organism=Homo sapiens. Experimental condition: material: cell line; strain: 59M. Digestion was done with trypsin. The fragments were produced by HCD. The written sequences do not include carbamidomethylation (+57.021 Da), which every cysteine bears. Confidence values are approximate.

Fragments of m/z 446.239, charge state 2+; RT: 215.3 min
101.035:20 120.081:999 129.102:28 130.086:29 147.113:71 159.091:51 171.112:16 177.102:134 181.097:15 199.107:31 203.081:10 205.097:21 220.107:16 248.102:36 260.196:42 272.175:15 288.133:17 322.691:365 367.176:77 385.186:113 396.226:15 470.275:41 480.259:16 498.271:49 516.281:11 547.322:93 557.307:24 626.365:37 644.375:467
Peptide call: (carb)-GFPTWLK
Chance of being right: 0.99
Alternative assignments: none close
PTMs: carbamylation on the N-terminus
Chemical formula: C44H62N10O10
Theoretical neutral mass: 890.4650 Da
Matched intensity: 90%
Protein match: Ezrin (EZR, P15311)
Residues: 54-60
Neutral mass: 890.463 Da
Fragment ions: 101.035 = b1+ | 120.081 = F immonium | 129.102 = y1-H2O+ | 130.086 = y1-NH3+ | 147.113 = y1+ | 159.091 = W immonium | 171.112 = int. PT-CO | 181.097 = int. PT-H2O | 199.107 = int. PT | 220.107 = a2+ | 248.102 = b2+ | 260.196 = y2+ | 288.133 = int. TW | 322.691 = y5++ | 367.176 = int. PTW-H2O | 385.186 = int. PTW | 396.226 = y6++ | 498.271 = int. PTWL | 547.322 = y4+ | 626.365 = y5-H2O+ | 644.375 = y5+